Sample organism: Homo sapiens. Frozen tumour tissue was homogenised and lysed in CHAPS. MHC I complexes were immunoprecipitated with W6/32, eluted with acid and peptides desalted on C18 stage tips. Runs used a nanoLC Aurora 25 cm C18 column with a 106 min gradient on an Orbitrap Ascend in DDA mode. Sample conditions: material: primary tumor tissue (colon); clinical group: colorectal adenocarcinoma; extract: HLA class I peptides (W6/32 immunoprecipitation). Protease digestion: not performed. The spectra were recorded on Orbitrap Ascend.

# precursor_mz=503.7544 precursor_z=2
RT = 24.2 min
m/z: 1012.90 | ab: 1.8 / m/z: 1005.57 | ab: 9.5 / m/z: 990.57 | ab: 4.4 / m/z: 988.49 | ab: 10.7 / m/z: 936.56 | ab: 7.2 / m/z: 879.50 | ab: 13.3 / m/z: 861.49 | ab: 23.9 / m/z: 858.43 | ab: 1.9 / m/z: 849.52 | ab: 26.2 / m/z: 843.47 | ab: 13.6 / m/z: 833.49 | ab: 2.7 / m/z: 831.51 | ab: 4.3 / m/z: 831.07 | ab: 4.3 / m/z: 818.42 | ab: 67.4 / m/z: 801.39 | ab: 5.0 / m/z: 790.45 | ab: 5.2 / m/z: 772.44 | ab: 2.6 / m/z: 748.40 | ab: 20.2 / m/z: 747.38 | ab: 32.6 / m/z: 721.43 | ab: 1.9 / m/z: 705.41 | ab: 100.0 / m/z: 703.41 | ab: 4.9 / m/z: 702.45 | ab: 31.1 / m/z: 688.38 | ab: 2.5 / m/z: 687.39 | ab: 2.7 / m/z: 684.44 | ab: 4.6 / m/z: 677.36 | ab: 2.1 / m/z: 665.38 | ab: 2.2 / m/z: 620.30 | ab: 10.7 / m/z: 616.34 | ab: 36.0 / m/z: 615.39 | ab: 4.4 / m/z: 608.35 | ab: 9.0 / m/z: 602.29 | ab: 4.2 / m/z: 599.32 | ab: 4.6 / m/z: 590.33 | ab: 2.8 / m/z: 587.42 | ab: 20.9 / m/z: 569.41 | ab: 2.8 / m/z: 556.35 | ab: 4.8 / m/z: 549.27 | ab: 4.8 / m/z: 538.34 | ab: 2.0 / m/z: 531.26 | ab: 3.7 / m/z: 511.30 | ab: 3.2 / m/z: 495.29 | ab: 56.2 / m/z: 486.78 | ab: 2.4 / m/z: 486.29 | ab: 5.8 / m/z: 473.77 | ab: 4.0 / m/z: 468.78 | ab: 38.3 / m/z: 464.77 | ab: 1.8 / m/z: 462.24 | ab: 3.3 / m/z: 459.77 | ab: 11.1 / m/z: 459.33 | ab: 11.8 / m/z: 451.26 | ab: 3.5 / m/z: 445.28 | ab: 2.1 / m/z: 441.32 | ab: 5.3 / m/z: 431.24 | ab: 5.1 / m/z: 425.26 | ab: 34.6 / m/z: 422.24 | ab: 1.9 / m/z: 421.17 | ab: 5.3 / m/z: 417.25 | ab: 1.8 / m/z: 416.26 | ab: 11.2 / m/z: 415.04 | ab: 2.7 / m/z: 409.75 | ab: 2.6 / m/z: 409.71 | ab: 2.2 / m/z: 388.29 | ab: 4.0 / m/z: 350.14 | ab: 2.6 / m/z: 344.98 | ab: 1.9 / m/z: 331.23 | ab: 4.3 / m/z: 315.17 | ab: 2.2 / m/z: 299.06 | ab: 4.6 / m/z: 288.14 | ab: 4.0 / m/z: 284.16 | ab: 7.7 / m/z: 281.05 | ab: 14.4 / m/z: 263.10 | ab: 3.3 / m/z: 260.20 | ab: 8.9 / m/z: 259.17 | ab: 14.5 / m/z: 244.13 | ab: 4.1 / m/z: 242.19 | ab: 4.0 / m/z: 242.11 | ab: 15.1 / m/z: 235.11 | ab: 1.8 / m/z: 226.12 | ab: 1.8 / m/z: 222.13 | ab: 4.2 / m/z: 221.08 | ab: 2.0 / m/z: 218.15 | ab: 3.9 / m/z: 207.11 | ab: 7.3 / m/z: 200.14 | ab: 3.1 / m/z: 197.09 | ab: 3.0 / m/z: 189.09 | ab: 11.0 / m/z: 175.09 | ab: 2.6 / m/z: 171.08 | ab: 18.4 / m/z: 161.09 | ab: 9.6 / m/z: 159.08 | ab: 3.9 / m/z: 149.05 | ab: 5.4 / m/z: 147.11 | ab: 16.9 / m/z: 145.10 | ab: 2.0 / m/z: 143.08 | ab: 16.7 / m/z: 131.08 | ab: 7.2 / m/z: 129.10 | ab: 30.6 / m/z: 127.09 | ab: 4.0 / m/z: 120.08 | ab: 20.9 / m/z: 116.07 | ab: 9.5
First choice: STAMNGNLAK
Est. probability: 0.99
Other candidates: n/a
Mods: none
Elemental formula: C40H71N13O15S
Error: +2.9 ppm
Explained intensity: 26%
Cleavages seen: 7 of 9
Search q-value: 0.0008
Protein match: APC membrane recruitment protein 1 (AMER1, Q5JTC6)
Location: 1126-1135
What each peak is: {"y(1)-H2O": 129.10, "y(1)": 147.11, "a(2)": 161.09, "b(2)-H2O": 171.08, "b(2)": 189.09, "y(2)-H2O": 200.14, "y(2)": 218.15, "b(3)-H2O": 242.11, "y(3)": 331.23, "y(8)++": 409.71, "y(4)": 445.28, "y(6)-NH3": 599.32, "y(6)": 616.34, "y(7)": 747.38, "y(8)-NH3": 801.39, "y(8)": 818.42}
Likely co-fragmented peptide: ASFDKAKLK (2+), giving b(2) 159.08, y(2) 260.20, y(3) 388.29, b(4) 421.17, y(4) 459.33, b(5) 549.27, y(5) 587.42, b(6) 620.30, y(6) 702.45, b(7) 748.40, y(7) 849.52, b(8) 861.49, y(8) 936.56